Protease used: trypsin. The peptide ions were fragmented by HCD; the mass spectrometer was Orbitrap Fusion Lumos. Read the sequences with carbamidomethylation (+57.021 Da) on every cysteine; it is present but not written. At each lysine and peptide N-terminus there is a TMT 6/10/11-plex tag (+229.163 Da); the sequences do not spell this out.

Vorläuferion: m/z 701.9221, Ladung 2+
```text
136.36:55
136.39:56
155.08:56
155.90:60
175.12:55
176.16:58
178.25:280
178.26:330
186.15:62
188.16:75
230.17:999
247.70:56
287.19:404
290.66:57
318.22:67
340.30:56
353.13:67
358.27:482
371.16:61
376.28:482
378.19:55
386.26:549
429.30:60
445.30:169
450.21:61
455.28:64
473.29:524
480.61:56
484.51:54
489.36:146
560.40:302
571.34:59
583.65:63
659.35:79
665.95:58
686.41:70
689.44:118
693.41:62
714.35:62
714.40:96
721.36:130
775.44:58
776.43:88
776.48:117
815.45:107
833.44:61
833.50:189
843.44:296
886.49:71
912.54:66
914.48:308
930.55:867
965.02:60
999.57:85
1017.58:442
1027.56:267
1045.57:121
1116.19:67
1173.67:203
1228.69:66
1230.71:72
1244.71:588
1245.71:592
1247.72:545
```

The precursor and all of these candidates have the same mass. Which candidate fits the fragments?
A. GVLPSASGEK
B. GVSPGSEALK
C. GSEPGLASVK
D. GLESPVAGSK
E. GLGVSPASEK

Candidate B: GVSPGSEALK. Matches (b and y ions) = 5 for A, 15 for B, 3 for C, 3 for D and 3 for E.

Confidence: 0.99
Interpreted peaks: int. PG (155.08), intact tag (230.17), b1 (287.19), a2 (358.27), int. PGSE (371.16), y1 (376.28), b2 (386.26), a3 (445.30), b3-H2O (455.28), b3 (473.29), y2 (489.36), y3 (560.40), a6 (686.41), y4 (689.44), parent-NH3++ (693.41), b6 (714.40), y5 (776.48), a7 (815.45), y6 (833.50), b7 (843.44), a8 (886.49), y7-H2O (912.54), b8 (914.48), y7 (930.55), y8-H2O (999.57), y8 (1017.58), b9 (1027.56)